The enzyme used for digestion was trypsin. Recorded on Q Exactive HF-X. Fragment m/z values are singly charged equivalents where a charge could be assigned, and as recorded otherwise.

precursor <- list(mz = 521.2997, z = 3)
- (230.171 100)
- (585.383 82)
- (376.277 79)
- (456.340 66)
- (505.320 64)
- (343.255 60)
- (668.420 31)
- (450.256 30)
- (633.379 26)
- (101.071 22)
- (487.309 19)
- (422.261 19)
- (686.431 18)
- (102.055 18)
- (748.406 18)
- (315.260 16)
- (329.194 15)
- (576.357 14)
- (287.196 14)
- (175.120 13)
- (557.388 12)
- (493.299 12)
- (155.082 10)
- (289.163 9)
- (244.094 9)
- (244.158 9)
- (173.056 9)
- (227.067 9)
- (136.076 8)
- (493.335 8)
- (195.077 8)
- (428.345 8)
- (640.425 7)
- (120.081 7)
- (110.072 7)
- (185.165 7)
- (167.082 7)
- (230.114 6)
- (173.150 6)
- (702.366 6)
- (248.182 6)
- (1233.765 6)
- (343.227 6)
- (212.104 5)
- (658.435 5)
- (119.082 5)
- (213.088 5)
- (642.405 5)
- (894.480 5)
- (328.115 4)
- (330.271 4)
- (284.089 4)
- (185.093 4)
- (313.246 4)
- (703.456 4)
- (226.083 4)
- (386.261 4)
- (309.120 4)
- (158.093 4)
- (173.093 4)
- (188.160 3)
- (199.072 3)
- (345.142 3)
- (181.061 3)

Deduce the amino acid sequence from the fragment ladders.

Since the precursor at m/z 521.2997 has charge 3+, its neutral mass is 1560.877 Da.

y ions read from the C-terminal end; the starting point is water plus a proton (19.018):
y1 376.277: +357.259 = K(+229.16)
y2 505.320: +129.043 = E
y3 576.357: +71.037 = A
y4 633.379: +57.022 = G
y5 748.406: +115.027 = D
Subtract the last y ion from the whole peptide (MH+): 813.48 = an open gap

b series (read from the N-terminus; start 1.007, a proton):
b1 343.255: +342.248 = L/I with the terminal +229.16
b2 456.340: +113.085 = L/I
b3 585.383: +129.043 = E
b4 686.431: +101.048 = T

Between the cleavages of b 686.431 and y 748.406, by the precursor mass: 128.05 = Q

Matched peptide: (tmt)-LLETQDGAEK(tmt). Calculated mass: 1560.876 Da. Telling L from I takes more than these masses.

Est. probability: 99%
Assignments:
376.277	y1
505.320	y2
576.357	y3
633.379	y4
748.406	y5
343.255	b1
456.340	b2
585.383	b3
686.431	b4
487.309	y2-18
244.158	y2-18^2+
668.420	b4-18
315.260	a1
428.345	a2
557.388	a3
658.435	a4
173.056	DG internal
212.104	TQ-18 internal
230.114	TQ internal
244.094	QD internal
345.142	TQD internal
101.071	immonium Q
102.055	immonium E
230.171	tag ion